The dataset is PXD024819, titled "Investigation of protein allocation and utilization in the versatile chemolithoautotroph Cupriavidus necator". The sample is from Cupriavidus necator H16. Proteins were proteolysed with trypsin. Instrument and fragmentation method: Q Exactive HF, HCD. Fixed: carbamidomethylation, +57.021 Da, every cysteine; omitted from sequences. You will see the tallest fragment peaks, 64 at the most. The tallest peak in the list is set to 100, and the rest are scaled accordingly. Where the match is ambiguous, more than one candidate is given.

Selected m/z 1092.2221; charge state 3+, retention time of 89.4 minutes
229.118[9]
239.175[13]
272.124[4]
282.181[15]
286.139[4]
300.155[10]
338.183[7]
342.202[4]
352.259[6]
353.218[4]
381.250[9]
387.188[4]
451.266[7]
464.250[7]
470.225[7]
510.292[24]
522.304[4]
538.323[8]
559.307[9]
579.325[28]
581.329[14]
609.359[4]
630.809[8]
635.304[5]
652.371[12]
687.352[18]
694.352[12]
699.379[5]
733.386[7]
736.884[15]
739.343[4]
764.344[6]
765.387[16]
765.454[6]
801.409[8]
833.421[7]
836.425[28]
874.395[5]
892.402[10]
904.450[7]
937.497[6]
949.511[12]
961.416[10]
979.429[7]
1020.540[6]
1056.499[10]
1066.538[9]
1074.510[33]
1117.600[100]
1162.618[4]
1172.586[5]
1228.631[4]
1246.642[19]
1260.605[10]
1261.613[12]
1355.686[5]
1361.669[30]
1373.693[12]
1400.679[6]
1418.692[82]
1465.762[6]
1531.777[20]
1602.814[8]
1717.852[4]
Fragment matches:
338.183  y2+ +YR
451.266  y3+ +L
522.304  y4+ +A
579.325  y5+ +G
694.352  y6+ +D
765.387  y7+ +A
836.425  y8+ +A
949.511  y9+ +L
1020.540  y10+ +A
1117.600  y11+ +P
559.307  y11++
1246.642  y12+ +E
1361.669  y13+ +D
1418.692  y14+ +G
1531.777  y15+ +L
1602.814  y16+ +A
229.118  b2+ +DL
286.139  b3+ +G
387.188  b4+ +T
635.304  b6+ +TF
764.344  b7+ +E
892.402  b8+ +Q
979.429  b9+ +S
1260.605  b12+ +IPA
1373.693  b13+ +L
1228.631  y12-H2O+
1400.679  y14-H2O+
470.225  b5-H2O+
874.395  b8-H2O+
1074.510  b10-H2O+
1355.686  b13-H2O+
272.124  internal EAA
282.181  internal IPA
300.155  internal VEA
342.202  internal LVE
353.218  internal PALA
381.250  internal PALV
510.292  internal PALVE
581.329  internal PALVEA
1261.613  b12+ iso1
Leading candidate: DLGTTFEQSIPALVEAALGDEPALAADGALYR
Certainty: 0.99
Chemical formula: C145H228N36O50
Error: +1.2 ppm
Intensity explained: 76%
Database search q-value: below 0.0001
Taxon: Cupriavidus necator
Precursor neutral mass: 3273.644 Da
Residues the ladder does not order: D1-L2, T5-F6, I10-A12, V14-A16, Y31-R32